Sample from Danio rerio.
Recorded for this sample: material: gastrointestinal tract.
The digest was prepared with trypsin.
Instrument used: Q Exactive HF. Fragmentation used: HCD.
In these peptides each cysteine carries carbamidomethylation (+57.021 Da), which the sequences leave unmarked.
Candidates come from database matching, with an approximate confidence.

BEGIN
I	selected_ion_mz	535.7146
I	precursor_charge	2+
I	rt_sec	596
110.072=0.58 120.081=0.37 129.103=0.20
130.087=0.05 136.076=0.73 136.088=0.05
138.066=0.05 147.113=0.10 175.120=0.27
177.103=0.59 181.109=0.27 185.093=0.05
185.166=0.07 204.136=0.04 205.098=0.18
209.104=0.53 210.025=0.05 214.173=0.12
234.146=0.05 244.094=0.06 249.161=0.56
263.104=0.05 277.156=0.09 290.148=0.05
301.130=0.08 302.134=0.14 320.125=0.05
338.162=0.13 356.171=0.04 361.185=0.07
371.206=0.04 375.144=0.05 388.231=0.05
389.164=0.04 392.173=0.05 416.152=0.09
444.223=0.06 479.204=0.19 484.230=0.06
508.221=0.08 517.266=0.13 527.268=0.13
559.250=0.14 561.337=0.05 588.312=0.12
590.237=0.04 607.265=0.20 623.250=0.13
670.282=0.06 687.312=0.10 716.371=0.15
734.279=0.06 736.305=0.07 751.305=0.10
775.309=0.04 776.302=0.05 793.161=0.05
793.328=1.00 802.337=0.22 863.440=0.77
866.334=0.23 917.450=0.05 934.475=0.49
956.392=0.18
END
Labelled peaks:
* 175.120 = y1 +R
* 290.148 = y2 +D
* 361.185 = y3 +A
* 508.221 = y4 +M(+15.99)
* 623.250 = y5 +D
* 751.305 = y6 +Q
* 866.334 = y7 +D
* 205.098 = b2 +GF
* 320.125 = b3 +D
* 444.223 = y4-CH4SO
* 559.250 = y5-CH4SO
* 687.312 = y6-CH4SO
* 734.279 = y6-NH3
* 802.337 = y7-CH4SO
* 177.103 = a2
* 120.081 = immonium F
Suggested sequence: GFDQDM(+15.99)ADR
Probability: 0.99
Monoisotopic mass: 1069.4135 Da; Error: +1.1 ppm; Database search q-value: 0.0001; Species: Danio rerio; Neutral mass: 1069.415 Da
Probably co-isolated: HAFQAEVNR/2 at m/z 536.27, with b2 209.104, b3 356.171, y3 388.231, b4 484.230, y5 588.312, y6 716.371, y7 863.440, y8 934.475